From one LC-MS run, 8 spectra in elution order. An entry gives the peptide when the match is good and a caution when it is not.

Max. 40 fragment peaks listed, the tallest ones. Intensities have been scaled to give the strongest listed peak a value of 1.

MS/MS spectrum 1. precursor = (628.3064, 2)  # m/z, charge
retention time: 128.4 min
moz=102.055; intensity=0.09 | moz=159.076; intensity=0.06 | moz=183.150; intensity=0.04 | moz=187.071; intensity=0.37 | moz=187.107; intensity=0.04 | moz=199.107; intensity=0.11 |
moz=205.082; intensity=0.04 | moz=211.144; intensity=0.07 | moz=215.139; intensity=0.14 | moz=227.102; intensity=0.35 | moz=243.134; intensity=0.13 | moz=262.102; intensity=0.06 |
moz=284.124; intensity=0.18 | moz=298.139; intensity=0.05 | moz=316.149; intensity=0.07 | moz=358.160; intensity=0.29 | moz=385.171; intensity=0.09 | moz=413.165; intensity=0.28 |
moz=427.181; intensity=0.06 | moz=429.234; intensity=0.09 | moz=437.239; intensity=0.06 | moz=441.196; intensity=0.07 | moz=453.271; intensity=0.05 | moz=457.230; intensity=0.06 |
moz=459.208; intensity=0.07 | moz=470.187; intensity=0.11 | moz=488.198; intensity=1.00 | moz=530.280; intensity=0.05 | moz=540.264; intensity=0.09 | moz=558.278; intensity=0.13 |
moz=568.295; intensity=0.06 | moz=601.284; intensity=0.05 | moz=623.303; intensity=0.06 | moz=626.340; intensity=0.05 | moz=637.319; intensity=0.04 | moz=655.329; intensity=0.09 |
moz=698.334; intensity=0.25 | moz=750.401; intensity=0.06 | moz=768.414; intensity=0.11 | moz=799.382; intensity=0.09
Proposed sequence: LEDVTPLPEGEG (confidence 99%)
Mods: none
Bonds covered: 8 of 11
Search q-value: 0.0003
Identified fragments: 102.055 -> imm E | 183.150 -> int PL-CO | 187.071 -> y2-H2O | 199.107 -> int TP | 205.082 -> y2 | 211.144 -> int PL | 215.139 -> a2 | 227.102 -> int PE | 243.134 -> b2 | 262.102 -> y3 | 284.124 -> int PEG | 298.139 -> int DVT-H2O | 316.149 -> int DVT | 358.160 -> b3 | 413.165 -> int PEGE | 429.234 -> a4 | 437.239 -> int PLPE | 457.230 -> b4 | 470.187 -> y5-H2O | 488.198 -> y5 | 530.280 -> a5 | 540.264 -> b5-H2O | 558.278 -> b5 | 601.284 -> y6 | 623.303 -> int PLPEGE | 637.319 -> b6-H2O | 655.329 -> b6 | 698.334 -> y7 | 750.401 -> b7-H2O | 768.414 -> b7 | 799.382 -> y8

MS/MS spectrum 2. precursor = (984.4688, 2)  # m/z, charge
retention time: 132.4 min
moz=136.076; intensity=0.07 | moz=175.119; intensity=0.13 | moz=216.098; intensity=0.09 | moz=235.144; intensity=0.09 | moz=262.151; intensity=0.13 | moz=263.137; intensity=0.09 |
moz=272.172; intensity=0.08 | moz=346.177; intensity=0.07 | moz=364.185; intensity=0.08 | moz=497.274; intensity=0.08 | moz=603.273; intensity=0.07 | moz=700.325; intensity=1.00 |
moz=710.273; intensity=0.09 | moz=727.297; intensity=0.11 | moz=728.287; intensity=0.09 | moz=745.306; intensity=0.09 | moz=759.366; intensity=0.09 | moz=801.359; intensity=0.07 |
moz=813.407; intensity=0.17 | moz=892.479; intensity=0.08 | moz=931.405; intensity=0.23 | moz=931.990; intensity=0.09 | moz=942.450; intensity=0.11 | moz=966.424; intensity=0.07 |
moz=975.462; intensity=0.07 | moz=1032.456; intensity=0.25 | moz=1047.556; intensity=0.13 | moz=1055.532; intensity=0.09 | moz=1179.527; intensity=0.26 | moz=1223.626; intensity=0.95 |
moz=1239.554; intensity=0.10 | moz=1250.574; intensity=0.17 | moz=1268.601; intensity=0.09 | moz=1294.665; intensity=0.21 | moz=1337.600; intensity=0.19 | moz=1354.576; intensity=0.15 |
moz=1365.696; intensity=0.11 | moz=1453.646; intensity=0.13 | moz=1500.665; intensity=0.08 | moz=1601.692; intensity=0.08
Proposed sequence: VSGGTIVDGGADDDSLTFNK (confidence 60%)
Identified fragments: 497.274 -> b6-H2O | 975.462 -> parent-H2O^2 | 1239.554 -> y12 | 1354.576 -> y13 | 1453.646 -> y14

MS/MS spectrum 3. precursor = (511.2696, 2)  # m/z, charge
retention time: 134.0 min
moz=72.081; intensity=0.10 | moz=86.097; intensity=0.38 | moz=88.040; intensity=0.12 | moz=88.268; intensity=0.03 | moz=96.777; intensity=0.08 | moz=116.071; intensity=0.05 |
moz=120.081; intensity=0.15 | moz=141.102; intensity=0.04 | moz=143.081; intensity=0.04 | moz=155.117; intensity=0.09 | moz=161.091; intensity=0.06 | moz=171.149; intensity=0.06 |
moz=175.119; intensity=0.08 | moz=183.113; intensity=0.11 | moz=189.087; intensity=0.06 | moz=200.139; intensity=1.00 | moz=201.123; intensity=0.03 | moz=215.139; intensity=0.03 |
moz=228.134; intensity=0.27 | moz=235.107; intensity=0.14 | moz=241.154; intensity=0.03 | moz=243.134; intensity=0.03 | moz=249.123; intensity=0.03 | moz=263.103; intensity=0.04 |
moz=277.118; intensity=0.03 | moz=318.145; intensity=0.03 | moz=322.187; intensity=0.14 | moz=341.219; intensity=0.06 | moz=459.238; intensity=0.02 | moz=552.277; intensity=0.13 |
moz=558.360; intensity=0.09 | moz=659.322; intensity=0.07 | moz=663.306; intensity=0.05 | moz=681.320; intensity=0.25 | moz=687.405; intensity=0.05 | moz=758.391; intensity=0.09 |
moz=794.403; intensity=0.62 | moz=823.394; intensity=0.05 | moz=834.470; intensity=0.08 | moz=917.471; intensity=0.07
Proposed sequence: NILETEFR (confidence 98%)
Mods: none
Bonds covered: 5 of 7
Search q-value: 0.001
Identified fragments: 86.097 -> imm L/I | 120.081 -> imm F | 175.119 -> y1 | 200.139 -> a2 | 215.139 -> int LE-CO | 228.134 -> b2 | 243.134 -> int LE | 249.123 -> int EF-CO | 277.118 -> int EF | 322.187 -> y2 | 341.219 -> b3 | 552.277 -> y4 | 663.306 -> y5-H2O | 681.320 -> y5 | 794.403 -> y6

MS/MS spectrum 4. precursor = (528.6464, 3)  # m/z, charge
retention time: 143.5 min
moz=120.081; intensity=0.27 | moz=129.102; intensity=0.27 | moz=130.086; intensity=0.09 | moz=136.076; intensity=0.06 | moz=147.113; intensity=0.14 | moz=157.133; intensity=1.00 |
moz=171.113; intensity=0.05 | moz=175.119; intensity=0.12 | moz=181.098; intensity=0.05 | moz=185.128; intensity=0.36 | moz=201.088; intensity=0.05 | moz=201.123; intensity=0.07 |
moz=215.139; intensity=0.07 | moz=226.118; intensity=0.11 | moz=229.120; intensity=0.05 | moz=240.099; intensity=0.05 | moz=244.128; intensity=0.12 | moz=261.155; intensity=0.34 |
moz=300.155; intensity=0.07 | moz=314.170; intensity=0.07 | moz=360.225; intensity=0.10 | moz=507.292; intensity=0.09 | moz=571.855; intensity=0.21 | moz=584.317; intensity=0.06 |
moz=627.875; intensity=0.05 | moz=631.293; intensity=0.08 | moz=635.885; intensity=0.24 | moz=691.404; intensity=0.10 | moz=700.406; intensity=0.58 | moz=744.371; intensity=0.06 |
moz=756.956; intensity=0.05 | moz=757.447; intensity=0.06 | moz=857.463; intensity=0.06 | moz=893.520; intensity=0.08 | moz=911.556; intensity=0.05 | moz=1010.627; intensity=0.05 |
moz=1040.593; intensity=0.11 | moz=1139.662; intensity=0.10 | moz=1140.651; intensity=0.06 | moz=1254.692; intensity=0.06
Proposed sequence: ALEQGLRPIVFVNK (confidence 99%)
Mods: none
Bonds covered: 7 of 13
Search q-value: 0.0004
Identified fragments: 120.081 -> imm F | 129.102 -> y1-H2O | 130.086 -> y1-NH3 | 147.113 -> y1 | 157.133 -> a2 | 171.113 -> int GL | 185.128 -> b2 | 244.128 -> y2-NH3 | 261.155 -> y2 | 314.170 -> b3 | 360.225 -> y3 | 507.292 -> y4 | 571.855 -> y10^2 | 635.885 -> y11^2 | 691.404 -> y12-H2O^2 | 700.406 -> y12^2

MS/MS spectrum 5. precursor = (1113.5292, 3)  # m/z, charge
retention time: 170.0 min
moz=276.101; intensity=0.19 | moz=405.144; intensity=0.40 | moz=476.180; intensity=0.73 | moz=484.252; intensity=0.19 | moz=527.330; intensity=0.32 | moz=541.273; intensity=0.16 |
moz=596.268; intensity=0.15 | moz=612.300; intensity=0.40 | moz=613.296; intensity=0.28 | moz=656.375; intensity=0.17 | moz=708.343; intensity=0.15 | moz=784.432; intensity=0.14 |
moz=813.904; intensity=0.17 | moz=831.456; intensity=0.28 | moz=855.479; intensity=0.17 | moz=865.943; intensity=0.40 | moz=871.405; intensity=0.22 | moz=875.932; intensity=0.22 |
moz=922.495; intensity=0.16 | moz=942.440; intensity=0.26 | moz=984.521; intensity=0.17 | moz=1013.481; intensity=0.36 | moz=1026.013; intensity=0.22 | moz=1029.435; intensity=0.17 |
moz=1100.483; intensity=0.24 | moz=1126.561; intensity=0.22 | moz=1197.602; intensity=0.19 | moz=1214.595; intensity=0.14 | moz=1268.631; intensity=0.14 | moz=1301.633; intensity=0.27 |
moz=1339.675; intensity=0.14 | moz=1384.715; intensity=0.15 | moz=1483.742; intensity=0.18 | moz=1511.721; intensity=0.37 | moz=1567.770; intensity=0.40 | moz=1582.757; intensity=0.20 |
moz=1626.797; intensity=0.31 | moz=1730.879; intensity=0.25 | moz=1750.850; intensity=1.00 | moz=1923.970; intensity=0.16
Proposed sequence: AAQDNLPVLSDTDATEAPEVSTEEAQEPALAR (confidence 90%)
Mods: none
Bonds covered: 9 of 31
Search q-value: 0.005
Identified fragments: 527.330 -> y5 | 596.268 -> b6-NH3 | 613.296 -> b6 | 656.375 -> y6 | 784.432 -> y7 | 813.904 -> y15^2 | 922.495 -> b9 | 984.521 -> y9 | 1214.595 -> y11 | 1301.633 -> y12 | 1511.721 -> y14-H2O | 1626.797 -> y15

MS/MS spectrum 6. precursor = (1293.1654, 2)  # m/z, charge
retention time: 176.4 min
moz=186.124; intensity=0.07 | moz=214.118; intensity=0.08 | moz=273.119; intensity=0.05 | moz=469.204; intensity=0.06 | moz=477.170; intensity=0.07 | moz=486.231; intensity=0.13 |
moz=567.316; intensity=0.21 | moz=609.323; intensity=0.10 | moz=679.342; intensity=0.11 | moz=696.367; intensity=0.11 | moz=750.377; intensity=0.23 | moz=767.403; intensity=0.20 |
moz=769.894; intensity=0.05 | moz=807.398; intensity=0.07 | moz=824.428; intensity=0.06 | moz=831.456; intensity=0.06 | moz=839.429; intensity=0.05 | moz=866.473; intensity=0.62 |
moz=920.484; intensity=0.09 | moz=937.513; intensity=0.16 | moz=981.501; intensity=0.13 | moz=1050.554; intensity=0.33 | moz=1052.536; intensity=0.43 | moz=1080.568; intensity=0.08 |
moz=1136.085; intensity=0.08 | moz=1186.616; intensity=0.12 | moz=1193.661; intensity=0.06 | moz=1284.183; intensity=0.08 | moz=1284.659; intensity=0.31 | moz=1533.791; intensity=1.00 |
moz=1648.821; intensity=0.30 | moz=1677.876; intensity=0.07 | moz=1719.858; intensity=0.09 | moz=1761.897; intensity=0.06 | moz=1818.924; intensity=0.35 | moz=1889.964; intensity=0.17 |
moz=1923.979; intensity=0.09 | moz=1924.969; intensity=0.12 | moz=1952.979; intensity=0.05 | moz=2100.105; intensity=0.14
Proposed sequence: NVTGNPLAGIDPNEIVDTRPYTTK (confidence 99%)
Mods: none
Bonds covered: 13 of 23
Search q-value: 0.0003
Identified fragments: 186.124 -> a2 | 214.118 -> b2 | 273.119 -> int TGN | 469.204 -> b5-NH3 | 486.231 -> b5 | 567.316 -> int PLAGID | 609.323 -> y5 | 679.342 -> b7-NH3 | 696.367 -> b7 | 750.377 -> b8-NH3 | 767.403 -> b8 | 807.398 -> b9-NH3 | 824.428 -> b9 | 866.473 -> y7 | 920.484 -> b10-NH3 | 937.513 -> b10 | 981.501 -> y8 | 1050.554 -> y19^2 | 1052.536 -> b11 | 1080.568 -> y9 | 1136.085 -> y21^2 | 1186.616 -> y22^2 | 1193.661 -> y10 | 1284.659 -> parent-NH3^2 | 1533.791 -> y13 | 1648.821 -> y14 | 1719.858 -> b17 | 1761.897 -> y15 | 1818.924 -> y16 | 1889.964 -> y17 | 2100.105 -> y19

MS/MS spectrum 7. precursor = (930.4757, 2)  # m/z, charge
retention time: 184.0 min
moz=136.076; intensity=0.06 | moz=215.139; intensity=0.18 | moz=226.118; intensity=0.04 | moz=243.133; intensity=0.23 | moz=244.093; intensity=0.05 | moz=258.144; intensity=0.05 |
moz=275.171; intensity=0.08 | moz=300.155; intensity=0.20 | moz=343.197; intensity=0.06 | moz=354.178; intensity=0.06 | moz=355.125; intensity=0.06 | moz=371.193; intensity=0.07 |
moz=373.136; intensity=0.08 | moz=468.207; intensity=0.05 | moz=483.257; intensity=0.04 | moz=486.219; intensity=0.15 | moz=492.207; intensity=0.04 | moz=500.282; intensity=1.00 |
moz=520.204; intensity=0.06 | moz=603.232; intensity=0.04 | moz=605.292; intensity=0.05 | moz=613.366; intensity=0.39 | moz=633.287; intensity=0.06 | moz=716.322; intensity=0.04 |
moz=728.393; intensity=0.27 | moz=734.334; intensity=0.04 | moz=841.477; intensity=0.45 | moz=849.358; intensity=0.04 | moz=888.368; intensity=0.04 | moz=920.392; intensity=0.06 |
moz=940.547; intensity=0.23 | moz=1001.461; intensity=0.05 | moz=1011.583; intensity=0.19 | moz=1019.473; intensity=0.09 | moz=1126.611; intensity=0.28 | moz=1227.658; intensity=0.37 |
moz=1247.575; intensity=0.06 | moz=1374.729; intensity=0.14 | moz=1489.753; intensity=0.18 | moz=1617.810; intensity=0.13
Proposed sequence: IEGADFTDAVLDLPQQK (confidence 99%)
Mods: none
Bonds covered: 13 of 16
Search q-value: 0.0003
Identified fragments: 215.139 -> a2 | 226.118 -> int PQ | 243.133 -> b2 | 244.093 -> int GAD | 258.144 -> y2-NH3 | 275.171 -> y2 | 300.155 -> b3 | 343.197 -> a4 | 354.178 -> int PQQ | 371.193 -> b4 | 373.136 -> int EGAD | 468.207 -> b5-H2O | 483.257 -> y4-NH3 | 486.219 -> b5 | 500.282 -> y4 | 605.292 -> a6 | 613.366 -> y5 | 633.287 -> b6 | 716.322 -> b7-H2O | 728.393 -> y6 | 734.334 -> b7 | 841.477 -> y7 | 849.358 -> b8 | 920.392 -> b9 | 940.547 -> y8 | 1001.461 -> b10-H2O | 1011.583 -> y9 | 1019.473 -> b10 | 1126.611 -> y10 | 1227.658 -> y11 | 1247.575 -> b12 | 1374.729 -> y12 | 1489.753 -> y13 | 1617.810 -> y15

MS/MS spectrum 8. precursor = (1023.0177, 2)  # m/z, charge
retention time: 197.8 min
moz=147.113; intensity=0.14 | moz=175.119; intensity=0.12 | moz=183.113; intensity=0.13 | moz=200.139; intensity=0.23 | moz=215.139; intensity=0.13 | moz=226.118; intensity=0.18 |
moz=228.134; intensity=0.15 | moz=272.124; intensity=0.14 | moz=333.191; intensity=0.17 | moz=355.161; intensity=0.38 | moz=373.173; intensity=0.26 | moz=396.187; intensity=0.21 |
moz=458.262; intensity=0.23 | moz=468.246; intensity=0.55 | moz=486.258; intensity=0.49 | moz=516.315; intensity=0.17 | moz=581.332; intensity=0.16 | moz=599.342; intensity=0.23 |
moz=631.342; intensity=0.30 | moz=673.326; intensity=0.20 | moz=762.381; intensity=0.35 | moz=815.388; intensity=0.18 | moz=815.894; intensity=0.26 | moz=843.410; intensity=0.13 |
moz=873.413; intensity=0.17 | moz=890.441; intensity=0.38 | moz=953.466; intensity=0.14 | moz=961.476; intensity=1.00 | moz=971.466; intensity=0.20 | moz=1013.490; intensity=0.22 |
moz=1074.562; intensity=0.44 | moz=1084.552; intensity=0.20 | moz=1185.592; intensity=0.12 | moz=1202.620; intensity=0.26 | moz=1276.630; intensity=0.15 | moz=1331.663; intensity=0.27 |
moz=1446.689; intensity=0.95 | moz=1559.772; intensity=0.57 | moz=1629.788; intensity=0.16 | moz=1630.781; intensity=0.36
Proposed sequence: AAETLIDEQIAQMDQQLK (confidence 99%)
Mods: none
Bonds covered: 13 of 17
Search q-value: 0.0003
Identified fragments: 147.113 -> y1 | 215.139 -> int TL | 272.124 -> b3 | 355.161 -> b4-H2O | 373.173 -> b4 | 458.262 -> a5 | 468.246 -> b5-H2O | 486.258 -> b5 | 516.315 -> y4 | 581.332 -> b6-H2O | 599.342 -> b6 | 631.342 -> y5 | 762.381 -> y6 | 843.410 -> b8 | 873.413 -> y7-NH3 | 890.441 -> y7 | 953.466 -> b9-H2O | 961.476 -> y8 | 971.466 -> b9 | 1074.562 -> y9 | 1084.552 -> b10 | 1185.592 -> y10-NH3 | 1202.620 -> y10 | 1331.663 -> y11 | 1446.689 -> y12 | 1559.772 -> y13

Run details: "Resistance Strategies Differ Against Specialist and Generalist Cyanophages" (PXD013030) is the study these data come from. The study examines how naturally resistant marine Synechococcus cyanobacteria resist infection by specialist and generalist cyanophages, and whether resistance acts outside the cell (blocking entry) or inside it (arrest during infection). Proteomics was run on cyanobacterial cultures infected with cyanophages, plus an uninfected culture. Experimental condition: organism: Synechococcus; treatment: cyanophage infection. Enzyme: trypsin. The instrument in this experiment was Q Exactive; ions were fragmented by HCD.